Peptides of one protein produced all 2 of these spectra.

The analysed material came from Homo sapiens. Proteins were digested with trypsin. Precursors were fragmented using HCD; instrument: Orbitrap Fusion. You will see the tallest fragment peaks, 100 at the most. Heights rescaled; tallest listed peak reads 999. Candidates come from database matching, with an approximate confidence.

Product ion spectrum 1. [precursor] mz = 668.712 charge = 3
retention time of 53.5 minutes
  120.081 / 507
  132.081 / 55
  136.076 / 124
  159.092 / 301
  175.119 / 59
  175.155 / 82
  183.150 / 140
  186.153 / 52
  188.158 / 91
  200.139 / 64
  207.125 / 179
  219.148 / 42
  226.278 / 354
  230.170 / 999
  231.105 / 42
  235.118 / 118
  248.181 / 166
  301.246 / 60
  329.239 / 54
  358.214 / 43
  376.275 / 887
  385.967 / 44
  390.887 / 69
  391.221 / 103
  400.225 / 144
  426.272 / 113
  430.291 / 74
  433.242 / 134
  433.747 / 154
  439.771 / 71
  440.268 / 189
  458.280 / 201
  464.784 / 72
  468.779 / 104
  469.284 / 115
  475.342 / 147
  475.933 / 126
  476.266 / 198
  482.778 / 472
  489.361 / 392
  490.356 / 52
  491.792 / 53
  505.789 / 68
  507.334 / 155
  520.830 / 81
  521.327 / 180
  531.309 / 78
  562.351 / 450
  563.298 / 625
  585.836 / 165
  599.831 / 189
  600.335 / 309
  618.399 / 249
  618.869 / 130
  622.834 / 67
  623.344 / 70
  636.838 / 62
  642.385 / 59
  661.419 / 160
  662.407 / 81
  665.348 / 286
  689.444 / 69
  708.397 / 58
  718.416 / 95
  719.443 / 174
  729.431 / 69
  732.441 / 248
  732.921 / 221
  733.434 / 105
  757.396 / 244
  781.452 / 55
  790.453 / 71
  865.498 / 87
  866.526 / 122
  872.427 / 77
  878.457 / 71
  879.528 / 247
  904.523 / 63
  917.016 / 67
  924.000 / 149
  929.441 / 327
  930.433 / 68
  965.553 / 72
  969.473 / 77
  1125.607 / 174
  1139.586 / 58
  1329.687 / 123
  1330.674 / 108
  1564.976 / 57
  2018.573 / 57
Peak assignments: y1 +K[TMT6plex] 376.275, y2 +W 562.351, b3 +[TMT6plex]-K[TMT6plex]YE 879.528, b3^2 440.268, b4^2 +M 505.789, b5 +D 1125.607, b5^2 563.298, b6^2 +F 636.838, b7 +G 1329.687, b7^2 665.348, y4-NH3^2 358.214, immonium F 120.081, immonium Y 136.076, immonium W 159.092, tag ion 230.170
Candidates:
  [TMT6plex]-K[TMT6plex]YEMDFGIWK[TMT6plex] | 99%

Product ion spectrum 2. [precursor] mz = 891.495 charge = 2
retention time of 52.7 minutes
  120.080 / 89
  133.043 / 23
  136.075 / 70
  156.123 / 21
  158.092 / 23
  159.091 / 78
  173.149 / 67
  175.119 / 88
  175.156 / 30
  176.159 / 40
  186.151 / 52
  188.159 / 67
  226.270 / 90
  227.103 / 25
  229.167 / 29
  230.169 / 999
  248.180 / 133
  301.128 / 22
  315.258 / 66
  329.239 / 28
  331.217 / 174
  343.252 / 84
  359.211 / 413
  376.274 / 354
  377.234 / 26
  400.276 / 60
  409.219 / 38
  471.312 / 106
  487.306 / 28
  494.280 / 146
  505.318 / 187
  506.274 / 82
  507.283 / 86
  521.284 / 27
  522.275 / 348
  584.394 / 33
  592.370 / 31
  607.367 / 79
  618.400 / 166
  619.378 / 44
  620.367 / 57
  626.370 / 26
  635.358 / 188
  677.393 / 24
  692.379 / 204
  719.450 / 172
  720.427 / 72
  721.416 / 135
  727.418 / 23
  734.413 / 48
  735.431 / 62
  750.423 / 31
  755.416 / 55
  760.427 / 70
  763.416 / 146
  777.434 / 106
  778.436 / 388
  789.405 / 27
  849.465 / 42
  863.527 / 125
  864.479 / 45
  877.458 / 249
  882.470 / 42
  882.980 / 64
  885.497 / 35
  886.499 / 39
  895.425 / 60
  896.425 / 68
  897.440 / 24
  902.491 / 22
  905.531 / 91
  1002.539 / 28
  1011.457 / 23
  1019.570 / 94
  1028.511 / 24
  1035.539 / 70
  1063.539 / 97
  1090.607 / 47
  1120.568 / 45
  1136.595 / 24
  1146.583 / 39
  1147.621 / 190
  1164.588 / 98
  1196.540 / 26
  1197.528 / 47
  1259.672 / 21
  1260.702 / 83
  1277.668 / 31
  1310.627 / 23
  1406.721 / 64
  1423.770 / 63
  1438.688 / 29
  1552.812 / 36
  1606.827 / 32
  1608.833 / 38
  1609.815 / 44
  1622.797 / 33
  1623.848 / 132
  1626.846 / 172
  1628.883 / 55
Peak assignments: y1 +K[TMT6plex] 376.274, y2 +E 505.318, y3 +L 618.400, y4 +T 719.450, y5 +W 905.531, y6 +N 1019.570, y7 +A 1090.607, y8 +G 1147.621, y9 +L 1260.702, y10 +Y 1423.770, b1 +[TMT6plex]-E 359.211, b2 +Y 522.275, b3 +L 635.358, b4 +G 692.379, b5 +A 763.416, b6 +N 877.458, b7 +W 1063.539, b8 +T 1164.588, b9 +L 1277.668, b10 +E 1406.721, y2-H2O 487.306, y6-NH3 1002.539, b8-H2O 1146.583, a1 331.217, a2 494.280, a3 607.367, a6 849.465, a7 1035.539, a8 1136.595, parent-NH3^2 882.980, internal-NW 301.128, immonium Y 136.075, immonium W 159.091, tag ion 230.169
Candidates:
  [TMT6plex]-EYLGANWTLEK[TMT6plex] | 99%

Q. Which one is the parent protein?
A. Nuclear pore complex protein Nup107 (NUP107, P57740).

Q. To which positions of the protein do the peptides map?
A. EYLGANWTLEK (481-491), KYEMDFGIWK (794-803).

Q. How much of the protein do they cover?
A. 21 of 925 residues covered (2%).